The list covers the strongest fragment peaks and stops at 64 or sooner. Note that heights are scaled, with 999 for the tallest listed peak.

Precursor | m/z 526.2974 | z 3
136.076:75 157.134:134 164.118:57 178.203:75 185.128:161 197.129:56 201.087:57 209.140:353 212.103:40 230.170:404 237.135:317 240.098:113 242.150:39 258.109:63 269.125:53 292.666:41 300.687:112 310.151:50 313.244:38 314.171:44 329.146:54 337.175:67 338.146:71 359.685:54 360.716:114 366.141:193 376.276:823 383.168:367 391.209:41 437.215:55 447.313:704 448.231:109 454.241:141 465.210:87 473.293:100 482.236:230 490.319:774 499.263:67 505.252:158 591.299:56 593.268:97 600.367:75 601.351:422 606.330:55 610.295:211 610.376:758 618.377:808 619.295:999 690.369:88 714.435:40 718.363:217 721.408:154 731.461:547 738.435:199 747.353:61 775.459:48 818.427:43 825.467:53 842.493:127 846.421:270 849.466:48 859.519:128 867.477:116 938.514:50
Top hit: HVPGGGNVQIQNK(+229.16) (high)
Modified residues: a TMT 6/10/11-plex tag on K13
Molecular formula: C65[13C]4H114N21[15N]O20
Calculated mass: 1575.8684 Da
Mass error: +1.2 ppm
Cleavages seen: 10 of 12
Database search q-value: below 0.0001
Species: Mus musculus
Order not shown by the fragments: H1-V2, P3-G4
Peak assignments:
- int VP, 197.129
- a2, 209.140
- int PGG, 212.103
- whole tag, 230.170
- b2, 237.135
- int QI, 242.150
- int PGGG, 269.125
- b7^2, 310.151
- b8^2, 359.685
- y1, 376.276
- int PGGGN, 383.168
- b4, 391.209
- b5, 448.231
- y2-NH3, 473.293
- int PGGGNV, 482.236
- y2, 490.319
- b6, 505.252
- a7, 591.299
- y3-H2O, 600.367
- y3-NH3, 601.351
- y3, 618.377
- b7, 619.295
- a8, 690.369
- y4-NH3, 714.435
- b8, 718.363
- y4, 731.461
- a9, 818.427
- y5-NH3, 842.493
- b9, 846.421
- y5, 859.519

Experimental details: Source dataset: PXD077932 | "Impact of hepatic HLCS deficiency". This sample is of Mus musculus origin. The protease used was trypsin. Acquisition: HCD on Orbitrap Fusion Lumos.